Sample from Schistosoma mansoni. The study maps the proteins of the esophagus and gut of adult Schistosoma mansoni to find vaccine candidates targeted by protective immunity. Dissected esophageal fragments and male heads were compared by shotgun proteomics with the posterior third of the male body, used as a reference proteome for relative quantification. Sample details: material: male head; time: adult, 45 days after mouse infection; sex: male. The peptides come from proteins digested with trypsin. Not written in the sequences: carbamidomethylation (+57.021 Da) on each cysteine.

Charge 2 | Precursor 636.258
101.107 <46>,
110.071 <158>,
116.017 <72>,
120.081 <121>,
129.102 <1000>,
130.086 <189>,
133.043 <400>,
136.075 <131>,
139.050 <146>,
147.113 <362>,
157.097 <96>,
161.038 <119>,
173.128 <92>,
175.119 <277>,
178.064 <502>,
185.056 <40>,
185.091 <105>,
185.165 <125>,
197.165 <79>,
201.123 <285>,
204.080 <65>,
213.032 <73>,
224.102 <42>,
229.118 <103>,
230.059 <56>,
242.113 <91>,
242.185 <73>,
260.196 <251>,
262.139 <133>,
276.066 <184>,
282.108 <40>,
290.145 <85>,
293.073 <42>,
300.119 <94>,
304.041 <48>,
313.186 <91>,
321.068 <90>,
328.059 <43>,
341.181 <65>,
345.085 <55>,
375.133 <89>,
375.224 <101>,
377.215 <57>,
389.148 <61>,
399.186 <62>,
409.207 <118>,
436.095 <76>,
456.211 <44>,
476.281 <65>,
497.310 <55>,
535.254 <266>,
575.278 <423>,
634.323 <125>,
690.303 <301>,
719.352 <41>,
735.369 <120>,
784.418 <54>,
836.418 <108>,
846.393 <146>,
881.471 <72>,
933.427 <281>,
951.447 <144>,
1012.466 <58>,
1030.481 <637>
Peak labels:
y1: 147.113
y2: 260.196
y3: 375.224
y4: 535.254
y5: 634.323
y6: 735.369
y7: 836.418
y8: 951.447
b2: 321.068
b3: 436.095
y1-18: 129.102
y1-17: 130.086
y2-18: 242.185
y8-18: 933.427
a1: 133.043
a2: 293.073
int VCD: 375.133
int CDL: 389.148
K immonium: 101.107
Likeliest peptide: CCDTTVCDLK, probability 0.99
PTMs: only the fixed ones
Formula: C48H82N14O20S3
Theoretical neutral mass: 1270.4992 Da
Intensity explained: 40%
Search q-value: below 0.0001
Source protein: Smp_201730 (A0A3Q0KUS2)
Species: Schistosoma mansoni